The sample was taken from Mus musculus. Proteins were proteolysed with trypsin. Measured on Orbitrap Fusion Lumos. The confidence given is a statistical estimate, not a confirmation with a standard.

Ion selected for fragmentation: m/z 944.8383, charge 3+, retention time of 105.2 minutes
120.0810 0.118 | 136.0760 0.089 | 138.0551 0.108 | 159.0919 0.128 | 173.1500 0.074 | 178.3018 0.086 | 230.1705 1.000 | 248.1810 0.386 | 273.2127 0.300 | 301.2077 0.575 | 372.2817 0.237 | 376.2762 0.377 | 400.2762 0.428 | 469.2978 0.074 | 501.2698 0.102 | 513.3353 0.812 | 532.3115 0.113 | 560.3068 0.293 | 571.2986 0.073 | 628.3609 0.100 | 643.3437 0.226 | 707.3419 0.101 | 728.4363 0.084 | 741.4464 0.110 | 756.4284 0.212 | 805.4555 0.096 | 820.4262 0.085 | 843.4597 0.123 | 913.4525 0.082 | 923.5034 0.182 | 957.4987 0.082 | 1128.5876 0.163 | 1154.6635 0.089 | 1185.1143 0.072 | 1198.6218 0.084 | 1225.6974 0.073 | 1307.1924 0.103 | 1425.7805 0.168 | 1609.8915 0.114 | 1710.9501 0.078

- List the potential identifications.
  [+229.1629]-AVC[+57.0215]M[+15.9949]LSNTTAIAEAWARLDHK[+229.1629]
Conf.: 99%

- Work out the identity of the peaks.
  159.09,imm. W
230.17,tag ion
273.21,a1
301.21,b1
372.28,a2
376.28,y1
400.28,b2
513.34,y2
532.31,a3
560.31,b3
628.36,y3
643.34,b4-CH4SO
707.34,b4
741.45,y4
756.43,b5-CH4SO
805.46,y12++
820.43,b5
843.46,b6-CH4SO
923.50,precursor-CH4SO+++
957.50,b7-CH4SO
1128.59,y18-NH3++
1154.66,y7
1225.70,y8
1425.78,y10
1609.89,y12
1710.95,y13